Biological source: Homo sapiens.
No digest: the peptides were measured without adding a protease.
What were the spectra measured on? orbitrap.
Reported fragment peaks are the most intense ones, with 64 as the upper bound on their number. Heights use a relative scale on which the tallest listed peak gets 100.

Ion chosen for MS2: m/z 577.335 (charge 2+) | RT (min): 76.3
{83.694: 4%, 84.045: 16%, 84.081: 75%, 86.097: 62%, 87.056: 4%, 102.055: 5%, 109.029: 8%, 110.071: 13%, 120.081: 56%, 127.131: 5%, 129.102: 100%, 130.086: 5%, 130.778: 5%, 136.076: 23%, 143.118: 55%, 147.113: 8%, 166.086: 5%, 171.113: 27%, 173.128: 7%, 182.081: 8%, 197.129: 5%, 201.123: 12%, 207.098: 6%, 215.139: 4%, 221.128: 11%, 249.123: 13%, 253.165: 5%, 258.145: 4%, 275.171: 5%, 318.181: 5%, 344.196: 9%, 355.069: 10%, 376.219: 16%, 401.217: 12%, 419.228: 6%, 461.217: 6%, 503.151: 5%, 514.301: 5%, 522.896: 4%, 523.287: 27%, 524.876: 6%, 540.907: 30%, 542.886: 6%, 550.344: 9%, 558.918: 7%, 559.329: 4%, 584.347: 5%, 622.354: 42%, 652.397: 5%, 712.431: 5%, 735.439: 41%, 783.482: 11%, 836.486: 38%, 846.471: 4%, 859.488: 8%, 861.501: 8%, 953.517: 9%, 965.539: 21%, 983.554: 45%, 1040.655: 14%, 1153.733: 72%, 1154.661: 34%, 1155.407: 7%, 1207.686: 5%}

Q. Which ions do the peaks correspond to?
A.
147.113 → y1 +K
275.171 → y2 +Q
376.219 → y3 +T
523.287 → y4 +F
622.354 → y5 +V
735.439 → y6 +I
836.486 → y7 +T
983.554 → y8 +F
171.113 → b2 +AV
318.181 → b3 +F
419.228 → b4 +T
129.102 → y1-H2O
130.086 → y1-NH3
258.145 → y2-NH3
965.539 → y8-H2O
401.217 → b4-H2O
514.301 → b5-H2O
143.118 → a2
197.129 → internal TI-H2O
215.139 → internal TI
221.128 → internal FT-CO
249.123 → internal FT
84.045 → immonium Q-NH3
84.081 → immonium K-NH3
86.097 → immonium L/I
120.081 → immonium F

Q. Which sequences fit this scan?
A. AVFTIVFTQK 0.99

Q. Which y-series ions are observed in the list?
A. y1, y2, y3, y4, y5, y6, y7 and y8.

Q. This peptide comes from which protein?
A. Kinesin-like protein KIF1B (KIF1B, O60333), residues 219 to 228.

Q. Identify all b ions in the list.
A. b2, b3 and b4.